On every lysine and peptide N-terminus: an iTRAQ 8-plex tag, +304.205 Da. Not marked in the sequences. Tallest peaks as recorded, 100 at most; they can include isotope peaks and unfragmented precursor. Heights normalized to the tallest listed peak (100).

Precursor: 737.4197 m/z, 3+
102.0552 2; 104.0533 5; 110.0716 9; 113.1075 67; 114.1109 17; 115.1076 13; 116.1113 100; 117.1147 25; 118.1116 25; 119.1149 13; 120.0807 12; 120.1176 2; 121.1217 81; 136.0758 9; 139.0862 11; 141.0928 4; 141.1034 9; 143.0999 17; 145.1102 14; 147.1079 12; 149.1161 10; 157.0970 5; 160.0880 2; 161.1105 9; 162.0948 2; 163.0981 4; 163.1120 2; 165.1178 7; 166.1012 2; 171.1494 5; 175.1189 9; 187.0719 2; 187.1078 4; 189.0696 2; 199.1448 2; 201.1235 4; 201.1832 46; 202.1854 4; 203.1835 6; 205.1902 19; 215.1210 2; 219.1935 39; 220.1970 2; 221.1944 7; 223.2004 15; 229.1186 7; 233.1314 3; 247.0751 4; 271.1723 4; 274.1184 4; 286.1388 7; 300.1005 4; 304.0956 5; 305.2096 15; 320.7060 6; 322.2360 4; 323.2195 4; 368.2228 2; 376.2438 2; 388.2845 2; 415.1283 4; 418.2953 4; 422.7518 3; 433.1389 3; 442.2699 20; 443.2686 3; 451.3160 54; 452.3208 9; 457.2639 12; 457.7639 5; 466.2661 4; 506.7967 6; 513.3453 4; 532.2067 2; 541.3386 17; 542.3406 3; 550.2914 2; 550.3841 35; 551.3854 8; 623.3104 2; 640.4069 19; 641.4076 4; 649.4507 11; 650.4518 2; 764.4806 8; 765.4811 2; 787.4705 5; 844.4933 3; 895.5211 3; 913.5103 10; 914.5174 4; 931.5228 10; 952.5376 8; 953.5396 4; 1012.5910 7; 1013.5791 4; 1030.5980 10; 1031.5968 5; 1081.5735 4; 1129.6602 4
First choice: HVVFGSVVEGMDVVK 99%
Matched intensity: 69%; Bonds covered: 14 of 14; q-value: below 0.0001; Precursor neutral mass: 2209.237 Da; Order not fixed by the main ion series: none
Assignments:
102.0552 → Imm-E
104.0533 → Imm-M
110.0716 → Imm-H
113.1075 → tag reporter
114.1109 → tag reporter
115.1076 → tag reporter
116.1113 → tag reporter
117.1147 → tag reporter
118.1116 → tag reporter
119.1149 → tag reporter
120.1176 → tag reporter
121.1217 → tag reporter
171.1494 → internal VV-CO
187.0719 → internal EG
187.1078 → internal SV
189.0696 → internal GM
199.1448 → internal VV
201.1235 → internal VE-CO
229.1186 → internal VE
247.0751 → internal MD
271.1723 → b2^2
286.1388 → internal VEG
304.0956 → internal GMD
305.2096 → whole tag
320.7060 → b3^2
422.7518 → b5^2
433.1389 → internal EGMD
442.2699 → b1
451.3160 → y1
452.3208 → y1+i
457.2639 → b6-H2O^2
457.7639 → b6-H2O^2+i
466.2661 → b6^2
506.7967 → b7-H2O^2
513.3453 → a2
541.3386 → b2
542.3406 → b2+i
550.3841 → y2
551.3854 → y2+i
640.4069 → b3
641.4076 → b3+i
649.4507 → y3
650.4518 → y3+i
764.4806 → y4
765.4811 → y4+i
787.4705 → b4
844.4933 → b5
895.5211 → y5
913.5103 → b6-H2O
914.5174 → b6-H2O+i
931.5228 → b6
952.5376 → y6
953.5396 → y6+i
1012.5910 → b7-H2O
1030.5980 → b7
1031.5968 → b7+i
1081.5735 → y7
1129.6602 → b8

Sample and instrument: The sample is from Acanthochromis polyacanthus. Proteolysis: trypsin. Instrument for these spectra: Q Exactive HF.